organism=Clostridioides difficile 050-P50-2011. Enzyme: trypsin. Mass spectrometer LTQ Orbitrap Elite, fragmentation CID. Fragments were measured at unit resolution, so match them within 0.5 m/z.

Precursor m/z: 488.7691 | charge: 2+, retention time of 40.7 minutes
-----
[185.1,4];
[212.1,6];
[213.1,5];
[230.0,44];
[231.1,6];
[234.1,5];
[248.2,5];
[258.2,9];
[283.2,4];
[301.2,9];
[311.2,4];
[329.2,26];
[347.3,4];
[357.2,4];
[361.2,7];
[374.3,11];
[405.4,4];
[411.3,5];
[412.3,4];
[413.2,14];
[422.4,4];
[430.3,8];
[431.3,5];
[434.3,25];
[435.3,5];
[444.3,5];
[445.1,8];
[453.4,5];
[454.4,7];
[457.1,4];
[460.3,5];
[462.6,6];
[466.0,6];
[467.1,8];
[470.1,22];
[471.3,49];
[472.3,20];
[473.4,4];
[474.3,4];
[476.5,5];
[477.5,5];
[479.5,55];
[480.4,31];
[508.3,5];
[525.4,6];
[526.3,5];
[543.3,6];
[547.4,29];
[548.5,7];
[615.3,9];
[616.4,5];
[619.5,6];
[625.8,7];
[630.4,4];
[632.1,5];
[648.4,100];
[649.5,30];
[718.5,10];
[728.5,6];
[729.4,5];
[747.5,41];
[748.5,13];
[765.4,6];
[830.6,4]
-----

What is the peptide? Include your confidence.
DNVTLSLSK
Estimated confidence: 99%

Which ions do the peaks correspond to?
b2-18 = 212.1, b2 = 230.0, y2 = 234.1, a3 = 301.2, b3-18 = 311.2, b3 = 329.2, y3 = 347.3, y7(2+) = 374.3, b4-17 = 413.2, b4 = 430.3, y4 = 434.3, y4 13C = 435.3, precursor-18(2+) = 479.5, b5-18 = 525.4, b5 = 543.3, y5 = 547.4, y5 13C = 548.5, y6 = 648.4, y6 13C = 649.5, y7 = 747.5, y7 13C = 748.5

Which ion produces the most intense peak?
The peak at m/z 648.4 is assigned to y6, which represents the last 6 residues (TLSLSK), charge 1+.